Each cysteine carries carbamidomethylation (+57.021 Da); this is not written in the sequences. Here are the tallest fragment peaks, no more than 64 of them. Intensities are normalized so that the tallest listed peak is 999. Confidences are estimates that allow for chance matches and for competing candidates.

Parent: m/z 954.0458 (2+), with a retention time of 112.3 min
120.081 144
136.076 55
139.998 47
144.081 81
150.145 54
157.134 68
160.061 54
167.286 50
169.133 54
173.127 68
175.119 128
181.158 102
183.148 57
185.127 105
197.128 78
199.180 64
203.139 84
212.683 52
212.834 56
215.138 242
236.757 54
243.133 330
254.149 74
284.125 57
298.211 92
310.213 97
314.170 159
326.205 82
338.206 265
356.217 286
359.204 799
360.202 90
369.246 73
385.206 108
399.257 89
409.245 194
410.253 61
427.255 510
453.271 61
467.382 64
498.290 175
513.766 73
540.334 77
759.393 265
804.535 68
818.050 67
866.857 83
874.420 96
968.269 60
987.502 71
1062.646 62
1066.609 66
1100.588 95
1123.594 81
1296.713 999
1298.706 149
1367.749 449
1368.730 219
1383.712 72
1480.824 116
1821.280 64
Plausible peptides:
1. EILAIAPVLLDALTDPSR (high, 99%)
Modifications: none
Formula: C86H147N21O27
Calculated mass: 1906.0775 Da
Bond coverage: 11 of 17
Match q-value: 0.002
Cleavage: one end was not made by the enzyme
Order not fixed by the main ion series: E1-I2, P7-V8, A12-D15, P16-S17
Ion assignments: 175.119 = y1 | 359.204 = y3 | 759.393 = y7 | 874.420 = y8 | 987.502 = y9 | 1100.588 = y10 | 1296.713 = y12 | 1367.749 = y13 | 1480.824 = y14 | 243.133 = b2 | 356.217 = b3 | 427.255 = b4 | 540.334 = b5 | 338.206 = b3-H2O | 409.245 = b4-H2O | 215.138 = a2 | 399.257 = a4 | 157.134 = int LA-CO | 169.133 = int PV-CO | 185.127 = int LA | 197.128 = int PV | 298.211 = int ILA | 310.213 = int PVL | 369.246 = int LAIA

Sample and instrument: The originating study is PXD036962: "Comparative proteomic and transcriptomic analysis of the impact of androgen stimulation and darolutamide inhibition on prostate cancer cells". Source species: Homo sapiens. The sample: strain: VCaP; material: prostate cancer cell line. Proteins were digested with trypsin. Tandem mass spectra were obtained on Q Exactive Plus by means of HCD fragmentation.